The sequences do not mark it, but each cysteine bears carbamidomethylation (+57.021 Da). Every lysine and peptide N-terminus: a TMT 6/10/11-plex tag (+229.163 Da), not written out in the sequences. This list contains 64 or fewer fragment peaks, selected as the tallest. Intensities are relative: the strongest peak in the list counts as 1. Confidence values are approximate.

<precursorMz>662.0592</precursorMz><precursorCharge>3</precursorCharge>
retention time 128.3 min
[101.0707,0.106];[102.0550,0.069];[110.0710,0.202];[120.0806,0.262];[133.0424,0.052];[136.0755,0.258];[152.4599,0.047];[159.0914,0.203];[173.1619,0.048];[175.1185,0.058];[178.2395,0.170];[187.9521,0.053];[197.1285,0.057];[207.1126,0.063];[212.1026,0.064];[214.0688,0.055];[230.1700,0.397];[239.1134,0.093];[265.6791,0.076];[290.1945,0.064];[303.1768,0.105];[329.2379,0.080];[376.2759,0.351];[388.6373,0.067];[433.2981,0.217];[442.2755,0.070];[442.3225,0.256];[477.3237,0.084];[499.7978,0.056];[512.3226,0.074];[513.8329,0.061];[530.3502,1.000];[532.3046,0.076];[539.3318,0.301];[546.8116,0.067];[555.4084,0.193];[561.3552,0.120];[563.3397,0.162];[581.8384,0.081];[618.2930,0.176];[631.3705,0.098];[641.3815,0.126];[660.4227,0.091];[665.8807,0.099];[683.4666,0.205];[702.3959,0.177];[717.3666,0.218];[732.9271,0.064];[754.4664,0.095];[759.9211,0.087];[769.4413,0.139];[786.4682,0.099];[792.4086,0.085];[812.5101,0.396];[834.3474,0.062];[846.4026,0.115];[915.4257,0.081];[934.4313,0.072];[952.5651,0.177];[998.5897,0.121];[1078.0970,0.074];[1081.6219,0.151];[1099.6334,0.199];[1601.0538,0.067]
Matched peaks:
376.2759  y1
433.2981  y2
530.3502  y3
265.6791  y3++
786.4682  y5
329.2379  b1
442.3225  b2
555.4084  b3
683.4666  b4
812.5101  b5
998.5897  b6
1099.6334  b7
641.3815  y4-NH3
769.4413  y5-NH3
1081.6219  b7-H2O
101.0707  Q immonium
102.0550  E immonium
159.0914  W immonium
230.1700  intact tag
Interpretation: VLIQEWTVQQPGK (confidence 0.99)
Backbone bonds with an ion: 11 of 12 | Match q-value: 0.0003 | Precursor neutral mass: 1983.156 Da | Order not fixed by the main ion series: none

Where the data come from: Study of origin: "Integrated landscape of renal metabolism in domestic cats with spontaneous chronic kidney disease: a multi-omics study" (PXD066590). Derived from Felis catus. Experimental condition: material: kidney medulla. Proteins were proteolysed with trypsin. The data come from Orbitrap Fusion Lumos.